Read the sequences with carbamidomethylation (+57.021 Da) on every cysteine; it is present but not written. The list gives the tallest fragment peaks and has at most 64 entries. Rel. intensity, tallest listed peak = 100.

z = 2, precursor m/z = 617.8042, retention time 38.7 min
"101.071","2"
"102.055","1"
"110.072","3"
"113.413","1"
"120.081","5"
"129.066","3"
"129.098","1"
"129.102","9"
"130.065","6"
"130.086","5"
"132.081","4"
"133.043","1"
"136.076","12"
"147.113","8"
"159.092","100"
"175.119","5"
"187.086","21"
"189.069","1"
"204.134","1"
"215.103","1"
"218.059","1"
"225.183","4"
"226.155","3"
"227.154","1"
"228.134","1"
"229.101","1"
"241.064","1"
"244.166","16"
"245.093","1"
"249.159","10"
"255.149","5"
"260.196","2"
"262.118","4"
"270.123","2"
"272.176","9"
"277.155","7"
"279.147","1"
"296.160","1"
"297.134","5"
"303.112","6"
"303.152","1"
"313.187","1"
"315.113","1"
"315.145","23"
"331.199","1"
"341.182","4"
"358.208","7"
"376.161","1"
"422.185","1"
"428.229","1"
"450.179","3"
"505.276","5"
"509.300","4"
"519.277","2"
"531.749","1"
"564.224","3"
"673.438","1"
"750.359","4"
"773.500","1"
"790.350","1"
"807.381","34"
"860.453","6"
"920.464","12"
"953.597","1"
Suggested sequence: GAWLGMNFNPK
Estimated confidence: 99%
PTMs: none
Formula: C57H83N15O14S
Intensity explained: 67%
Bond coverage: 8 of 10
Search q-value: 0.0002
Protein match: C-type mannose receptor 2 (Mrc2, Q64449)
Location: 1325-1335
Measured neutral mass: 1233.594 Da
Order not fixed by the main ion series: G1-A2, M6-N7
Peak annotations: a2 at 101.071; imm. F at 120.081; b2 at 129.066; y1-H2O at 129.102; y1-NH3 at 130.086; y1 at 147.113; imm. W at 159.092; int. GM at 189.069; y2-H2O at 226.155; y2 at 244.166; int. NF at 262.118; b3-H2O at 297.134; int. GMN at 303.112; b3 at 315.145; y3-NH3 at 341.182; y3 at 358.208; int. NFN at 376.161; b4 at 428.229; int. GMNF at 450.179; y4 at 505.276; y6 at 750.359; y7-NH3 at 790.350; y7 at 807.381; y8 at 920.464

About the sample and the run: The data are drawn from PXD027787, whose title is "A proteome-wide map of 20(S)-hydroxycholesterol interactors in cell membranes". Source species: Mus musculus. A biotinylated, photoreactive chemoproteomics probe mimicking the osteogenic oxysterol 20(S)-hydroxycholesterol was used to map its protein interactors in membranes of living mouse fibroblasts. Probe pulldowns with competition by 20(S)-hydroxycholesterol and related sterols were quantified by TMT multiplexing or label-free analysis. Biotinylated probe pulldowns from NIH3T3 cell lysates; on-bead reduction, alkylation and trypsin digestion; C18 stage-tip desalting; TMT6/TMT10 labelling or label-free; Orbitrap Eclipse with real-time search and Q Exactive HF. The sample: strain: NIH3T3; material: cell lysate; extract: biotinylated 20(S)-hydroxycholesterol probe pulldown. The sample was digested using trypsin. Fragmentation type: HCD.